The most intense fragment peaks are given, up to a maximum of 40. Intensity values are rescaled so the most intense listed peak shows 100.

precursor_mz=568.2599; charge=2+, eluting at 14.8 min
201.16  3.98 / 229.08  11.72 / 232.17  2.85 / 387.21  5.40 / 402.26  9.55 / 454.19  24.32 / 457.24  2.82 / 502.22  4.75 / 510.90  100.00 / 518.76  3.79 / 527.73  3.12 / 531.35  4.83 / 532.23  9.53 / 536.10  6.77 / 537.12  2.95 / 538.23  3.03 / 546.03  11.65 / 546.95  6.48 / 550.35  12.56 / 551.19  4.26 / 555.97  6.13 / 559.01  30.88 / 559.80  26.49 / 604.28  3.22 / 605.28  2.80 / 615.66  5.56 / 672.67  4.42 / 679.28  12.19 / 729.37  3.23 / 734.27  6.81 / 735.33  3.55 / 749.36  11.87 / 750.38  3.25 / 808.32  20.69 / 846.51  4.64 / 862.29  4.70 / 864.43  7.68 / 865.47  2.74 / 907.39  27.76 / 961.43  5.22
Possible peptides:
#1 VEVEM(ox)NGEGR (confidence 0.90)
#2 DRDSMEQVR (confidence 0.05)
The evidence is split between these peptides.
Modified residues: oxidation on M5
Molecular formula: C44H74N14O19S
Precursor error: +6.8 ppm
Backbone bonds with an ion: 7 of 9
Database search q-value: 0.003
Observed mass: 1134.505 Da
Residues the ladder does not order: N6-E8
Peaks accounted for, assuming the first:
201.16  3.98 <a2> / 229.08  11.72 <b2> / 232.17  2.85 <y2> / 387.21  5.40 <n/a> / 402.26  9.55 <n/a> / 454.19  24.32 <y8 2+> / 457.24  2.82 <b4> / 502.22  4.75 <n/a> / 510.90  100.00 <n/a> / 518.76  3.79 <y9 2+> / 527.73  3.12 <n/a> / 531.35  4.83 <n/a> / 532.23  9.53 <y5> / 536.10  6.77 <n/a> / 537.12  2.95 <n/a> / 538.23  3.03 <n/a> / 546.03  11.65 <n/a> / 546.95  6.48 <n/a> / 550.35  12.56 <n/a> / 551.19  4.26 <n/a> / 555.97  6.13 <n/a> / 559.01  30.88 <precursor-H2O 2+> / 559.80  26.49 <n/a> / 604.28  3.22 <b5> / 605.28  2.80 <n/a> / 615.66  5.56 <n/a> / 672.67  4.42 <n/a> / 679.28  12.19 <y6> / 729.37  3.23 <n/a> / 734.27  6.81 <n/a> / 735.33  3.55 <n/a> / 749.36  11.87 <n/a> / 750.38  3.25 <n/a> / 808.32  20.69 <y7> / 846.51  4.64 <n/a> / 862.29  4.70 <n/a> / 864.43  7.68 <n/a> / 865.47  2.74 <n/a> / 907.39  27.76 <y8> / 961.43  5.22 <b9>

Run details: The sample originates from Staphylococcus aureus subsp. aureus str. Newman. Sample conditions: strain: Newman; material: cells; medium: chemically defined medium without methionine; treatment: methionine addition after methionine deprivation; dose: 10 mM methionine; time: 60 min after methionine addition; method: Orbitrap Elite, label-free. Protease used: trypsin. MS/MS fragmentation: CID. Fragments were measured at unit resolution, so match them within 0.5 m/z.